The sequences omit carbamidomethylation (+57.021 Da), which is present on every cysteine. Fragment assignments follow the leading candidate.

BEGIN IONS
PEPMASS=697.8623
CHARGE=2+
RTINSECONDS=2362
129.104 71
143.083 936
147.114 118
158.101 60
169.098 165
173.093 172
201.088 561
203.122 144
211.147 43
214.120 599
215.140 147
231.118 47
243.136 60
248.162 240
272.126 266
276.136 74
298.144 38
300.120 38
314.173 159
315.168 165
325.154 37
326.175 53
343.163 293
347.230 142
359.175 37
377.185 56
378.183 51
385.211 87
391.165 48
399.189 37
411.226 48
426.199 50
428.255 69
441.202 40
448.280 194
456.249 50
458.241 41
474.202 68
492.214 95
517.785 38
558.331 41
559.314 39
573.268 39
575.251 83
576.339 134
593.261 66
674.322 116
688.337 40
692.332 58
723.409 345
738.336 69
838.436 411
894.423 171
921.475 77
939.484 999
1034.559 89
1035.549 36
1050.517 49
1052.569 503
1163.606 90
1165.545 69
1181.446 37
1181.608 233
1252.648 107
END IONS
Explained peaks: {"147.114": "y1 +K", "248.162": "y2 +T", "347.230": "y3 +V", "448.280": "y4 +T", "576.339": "y5 +Q", "723.409": "y6 +F", "838.436": "y7 +D", "939.484": "y8 +T", "1052.569": "y9 +L", "1181.608": "y10 +E", "1252.648": "y11 +A", "143.083": "b2 +AA", "214.120": "b3 +A", "343.163": "b4 +E", "456.249": "b5 +L", "129.104": "y1-H2O", "558.331": "y5-H2O", "559.314": "y5-NH3", "921.475": "y8-H2O", "1034.559": "y9-H2O", "1035.549": "y9-NH3", "517.785": "y9-H2O²⁺", "1163.606": "y10-H2O", "325.154": "b4-H2O", "315.168": "a4", "428.255": "a5", "173.093": "int. AE-CO", "201.088": "int. AE", "215.140": "int. LT", "243.136": "int. EL", "272.126": "int. AAE", "276.136": "int. FQ", "314.173": "int. AEL", "359.175": "int. FQT-H2O", "377.185": "int. FQT", "385.211": "int. AAEL", "391.165": "int. DFQ", "492.214": "int. TDFQ"}
Match: AAAELTDFQTVTK (99%)
Precursor mass error: +0.8 ppm | Bonds covered: 11 of 12 | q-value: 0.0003 | Neutral mass: 1393.710 Da | Specificity: one end was not made by the enzyme | Stretches of unproven order: none

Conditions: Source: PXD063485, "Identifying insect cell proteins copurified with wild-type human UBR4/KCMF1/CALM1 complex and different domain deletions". Sampled organism(s): Trichoplusia ni. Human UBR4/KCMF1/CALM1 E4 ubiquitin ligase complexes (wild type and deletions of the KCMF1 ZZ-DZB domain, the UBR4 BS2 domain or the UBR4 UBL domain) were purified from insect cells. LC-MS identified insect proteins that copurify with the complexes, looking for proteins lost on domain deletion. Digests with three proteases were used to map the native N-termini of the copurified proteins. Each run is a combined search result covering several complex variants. Sample details: strain: High Five cells; material: purified recombinant human UBR4/KCMF1/CALM1 complex with copurified insect proteins; extract: HisTrap affinity and size-exclusion purification. Enzyme: trypsin. The instrument was Orbitrap Exploris 480, and the fragmentation method was HCD.